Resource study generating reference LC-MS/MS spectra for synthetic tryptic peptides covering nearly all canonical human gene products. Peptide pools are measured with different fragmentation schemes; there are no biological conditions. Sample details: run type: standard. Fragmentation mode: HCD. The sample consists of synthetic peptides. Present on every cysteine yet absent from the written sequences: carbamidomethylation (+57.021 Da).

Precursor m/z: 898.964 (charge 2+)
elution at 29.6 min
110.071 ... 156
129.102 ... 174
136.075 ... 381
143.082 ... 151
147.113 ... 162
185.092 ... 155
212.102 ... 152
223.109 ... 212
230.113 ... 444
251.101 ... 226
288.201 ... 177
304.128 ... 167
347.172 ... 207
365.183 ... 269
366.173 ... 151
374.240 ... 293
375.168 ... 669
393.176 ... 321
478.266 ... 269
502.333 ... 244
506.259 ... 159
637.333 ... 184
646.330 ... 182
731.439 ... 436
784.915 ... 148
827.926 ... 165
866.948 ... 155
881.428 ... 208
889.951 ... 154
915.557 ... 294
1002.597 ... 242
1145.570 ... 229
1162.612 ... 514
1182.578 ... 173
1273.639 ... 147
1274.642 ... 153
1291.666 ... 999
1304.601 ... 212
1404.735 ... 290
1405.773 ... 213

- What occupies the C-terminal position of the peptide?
  Lysine [K].

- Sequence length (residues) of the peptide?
  The peptide is 16 residues long.

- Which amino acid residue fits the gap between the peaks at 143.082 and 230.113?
  The residue mass of serine (S) is 87.032, which matches the gap of 87.031.

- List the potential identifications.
  - AASYIECSALTQKNLK: 99%

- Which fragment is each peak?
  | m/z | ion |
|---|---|
| 1291.666 | y11 |
| 375.168 | b4-H2O |
| 1162.612 | y10 |
| 230.113 | b3 |
| 731.439 | y6 |
| 136.075 | imm(Y) |
| 393.176 | b4 |
| 915.557 | y8 |
| 374.240 | y3 |
| 1404.735 | y12 |
| 365.183 | a4 |
| 478.266 | a5 |
| 502.333 | y4 |
| 1002.597 | y9 |
| 251.101 | int(SY) |
| 223.109 | int(SY-CO) |
| 637.333 | y11-H2O 2+ |
| 646.330 | y11 2+ |
| 129.102 | y1-H2O |
| 827.926 | y14 2+ |
| 147.113 | y1 |
| 506.259 | b5 |
| 889.951 | prec-H2O 2+ |
| 1274.642 | y11-NH3 |
| 212.102 | b3-H2O |
| 143.082 | b2 |
| 1273.639 | y11-H2O |

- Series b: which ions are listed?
  b2, b3, b4 and b5.